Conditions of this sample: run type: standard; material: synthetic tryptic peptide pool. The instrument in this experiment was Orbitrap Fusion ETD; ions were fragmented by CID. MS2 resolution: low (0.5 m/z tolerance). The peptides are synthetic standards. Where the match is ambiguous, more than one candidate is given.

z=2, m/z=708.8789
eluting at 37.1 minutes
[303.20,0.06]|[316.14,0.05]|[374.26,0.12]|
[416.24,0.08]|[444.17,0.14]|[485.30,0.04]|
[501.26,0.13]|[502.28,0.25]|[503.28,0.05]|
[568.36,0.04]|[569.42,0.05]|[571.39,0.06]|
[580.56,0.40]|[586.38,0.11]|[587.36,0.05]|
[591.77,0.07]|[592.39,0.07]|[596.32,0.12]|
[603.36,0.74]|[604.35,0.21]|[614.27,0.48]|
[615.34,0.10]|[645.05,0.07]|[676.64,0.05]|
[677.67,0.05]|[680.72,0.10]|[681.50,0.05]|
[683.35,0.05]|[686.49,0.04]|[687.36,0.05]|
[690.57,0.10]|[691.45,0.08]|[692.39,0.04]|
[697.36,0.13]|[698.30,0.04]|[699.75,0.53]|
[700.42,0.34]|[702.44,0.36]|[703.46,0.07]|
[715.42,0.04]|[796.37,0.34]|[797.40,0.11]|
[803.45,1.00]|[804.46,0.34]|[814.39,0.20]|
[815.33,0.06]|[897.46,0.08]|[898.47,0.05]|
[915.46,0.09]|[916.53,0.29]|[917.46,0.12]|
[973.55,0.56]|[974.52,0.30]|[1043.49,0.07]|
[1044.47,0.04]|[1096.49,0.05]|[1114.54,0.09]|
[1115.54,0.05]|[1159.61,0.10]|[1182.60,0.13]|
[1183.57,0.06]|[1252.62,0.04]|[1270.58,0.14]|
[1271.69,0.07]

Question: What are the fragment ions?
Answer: y3 +GVK 303.20, y4 +A 374.26, y5 +Q 502.28, y6 +T 603.36, y7 +V 702.44, y8 +T 803.45, y9 +L 916.53, y10 +G 973.55, y11 +W 1159.61, y11^2 580.56, y12^2 +E 645.05, b4 444.17, b5 +G 501.26, b6 +L 614.27, b7 +T 715.42, b8 +V 814.39, b9 +T 915.46, b10 +Q 1043.49, b11 +A 1114.54, b13 +GV 1270.58, y5-NH3 485.30, b6-H2O 596.32, b7-H2O 697.36, b8-H2O 796.37, b9-H2O 897.46, b11-H2O 1096.49, b13-H2O 1252.62, a4 416.24, a7 687.36, a6 or y6-NH3 586.38, precursor-H2O^2 699.75, y5 isotope 503.28, y6 isotope 604.35, b6 isotope 615.34, b7-H2O isotope 698.30, y7 isotope 703.46, b8-H2O isotope 797.40, y8 isotope 804.46, b8 isotope 815.33, y9 isotope 917.46, y10 isotope 974.52, b10 isotope 1044.47, b11 isotope 1115.54

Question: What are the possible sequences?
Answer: AGEWGLTVTQAGVK
Confidence: very strong